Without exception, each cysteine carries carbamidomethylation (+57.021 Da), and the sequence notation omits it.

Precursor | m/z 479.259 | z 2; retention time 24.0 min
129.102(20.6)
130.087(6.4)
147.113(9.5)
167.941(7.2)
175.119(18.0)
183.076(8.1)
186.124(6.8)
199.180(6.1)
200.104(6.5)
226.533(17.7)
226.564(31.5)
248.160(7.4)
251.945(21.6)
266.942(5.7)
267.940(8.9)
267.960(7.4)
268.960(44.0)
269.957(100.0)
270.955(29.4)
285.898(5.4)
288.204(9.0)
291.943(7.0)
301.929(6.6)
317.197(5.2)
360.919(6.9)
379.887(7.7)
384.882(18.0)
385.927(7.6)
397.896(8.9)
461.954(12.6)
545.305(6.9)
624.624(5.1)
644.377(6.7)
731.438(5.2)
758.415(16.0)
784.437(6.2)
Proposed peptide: AQNVLDAAR [strong, 90%]
PTMs: none; Formula: C39H68N14O14; Calculated monoisotopic mass: 956.5039 Da; Intensity explained: 13%; Residues the ladder does not order: A1-Q2, L5-D6
Matched peaks: y1 175.119, b2-17 183.076, b2 200.104, y3 317.197, y5 545.305, y6 644.377, y7 758.415

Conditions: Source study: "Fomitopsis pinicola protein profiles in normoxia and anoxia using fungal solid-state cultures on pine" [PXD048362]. The sample comes from Fomitopsis pinicola. The proteins had been digested by trypsin. Data were collected on Orbitrap Exploris 480.